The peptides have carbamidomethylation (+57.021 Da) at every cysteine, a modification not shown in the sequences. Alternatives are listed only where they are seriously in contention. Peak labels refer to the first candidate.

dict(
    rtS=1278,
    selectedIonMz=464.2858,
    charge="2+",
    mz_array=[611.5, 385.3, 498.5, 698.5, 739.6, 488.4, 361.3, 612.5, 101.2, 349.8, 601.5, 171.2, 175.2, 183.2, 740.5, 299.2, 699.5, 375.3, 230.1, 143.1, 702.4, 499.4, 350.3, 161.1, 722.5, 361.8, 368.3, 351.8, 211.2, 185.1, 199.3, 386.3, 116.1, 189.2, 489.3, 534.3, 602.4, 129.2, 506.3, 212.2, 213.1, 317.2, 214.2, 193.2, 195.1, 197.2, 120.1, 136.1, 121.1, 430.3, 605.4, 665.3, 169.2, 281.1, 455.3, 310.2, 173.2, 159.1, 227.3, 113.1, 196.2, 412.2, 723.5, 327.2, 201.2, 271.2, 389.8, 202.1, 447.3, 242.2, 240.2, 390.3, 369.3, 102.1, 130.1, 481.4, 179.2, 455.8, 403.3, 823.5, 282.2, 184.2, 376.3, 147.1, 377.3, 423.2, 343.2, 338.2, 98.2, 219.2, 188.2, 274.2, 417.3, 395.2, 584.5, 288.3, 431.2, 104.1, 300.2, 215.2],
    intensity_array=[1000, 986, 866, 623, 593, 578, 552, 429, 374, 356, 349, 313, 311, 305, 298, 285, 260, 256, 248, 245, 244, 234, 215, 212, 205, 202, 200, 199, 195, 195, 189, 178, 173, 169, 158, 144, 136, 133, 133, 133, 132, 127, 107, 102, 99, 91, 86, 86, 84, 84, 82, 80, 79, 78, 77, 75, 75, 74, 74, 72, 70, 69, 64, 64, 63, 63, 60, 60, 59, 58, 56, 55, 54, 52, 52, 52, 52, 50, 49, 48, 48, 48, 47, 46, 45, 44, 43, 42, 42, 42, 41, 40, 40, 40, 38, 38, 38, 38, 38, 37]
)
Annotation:
mz,ion
161.1,a2
171.2,b2-H2O
175.2,y1
189.2,b2
271.2,y2-NH3
288.3,y2
299.2,b3-H2O
317.2,b3
368.3,y3-NH3
369.3,y3-NH3 M+1
385.3,y3
386.3,y3 M+1
430.3,b4
481.4,y4-NH3
498.5,y4
499.4,y4 M+1
611.5,y5
612.5,y5 M+1
722.5,y6-NH3
723.5,y6-NH3 M+1
739.6,y6
740.5,y6 M+1
823.5,y7-NH3
Peptide call: STQILPLR
Estimated probability: 99%
Modifications: none | Chemical formula: C41H74N12O12 | Calculated monoisotopic mass: 926.5549 Da | Precursor error: +2.3 ppm | Share of listed intensity explained: 41% | Bond coverage: 6 of 7 | From protein: Large ribosomal subunit protein uL10 (rpl10, A9A578) | Residues: 39-46 | Taxon: Nitrosopumilus maritimus | Observed mass: 926.557 Da | Residues the ladder does not order: S1-T2

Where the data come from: Organism: Nitrosopumilus maritimus SCM1. Enzyme used for proteolysis: trypsin. Acquired on Orbitrap Fusion. The fragment scans are low resolution (about ±0.5 m/z).